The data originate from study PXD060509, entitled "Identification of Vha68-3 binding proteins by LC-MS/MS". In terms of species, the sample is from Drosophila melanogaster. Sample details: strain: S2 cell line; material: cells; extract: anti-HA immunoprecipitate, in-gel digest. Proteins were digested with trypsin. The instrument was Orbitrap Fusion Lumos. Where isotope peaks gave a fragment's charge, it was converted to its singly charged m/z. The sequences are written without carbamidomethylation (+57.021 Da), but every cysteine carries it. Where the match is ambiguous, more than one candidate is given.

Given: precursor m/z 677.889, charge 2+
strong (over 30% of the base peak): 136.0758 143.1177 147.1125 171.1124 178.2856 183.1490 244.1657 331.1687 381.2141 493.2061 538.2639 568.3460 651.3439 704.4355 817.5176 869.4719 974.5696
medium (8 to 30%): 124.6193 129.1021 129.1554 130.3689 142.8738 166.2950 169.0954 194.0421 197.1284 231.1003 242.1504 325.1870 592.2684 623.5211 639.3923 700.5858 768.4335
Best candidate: LATDHIPILYAK [90%]
Mods: none; Intensity explained: 32%; Bond coverage: 4 of 11; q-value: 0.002; From protein: glutamine--fructose-6-phosphate transaminase (isomerizing) (Gfat2, Q9VAW3); Protein's organism: Drosophila melanogaster; Measured neutral mass: 1353.763 Da
Ion assignments: 129.1021 -> y1-H2O+ | 136.0758 -> imm. Y | 147.1125 -> y1+ | 381.2141 -> y3+ | 538.2639 -> b5+ | 651.3439 -> b6+ | 704.4355 -> y6+ | 817.5176 -> y7+ | 974.5696 -> b9+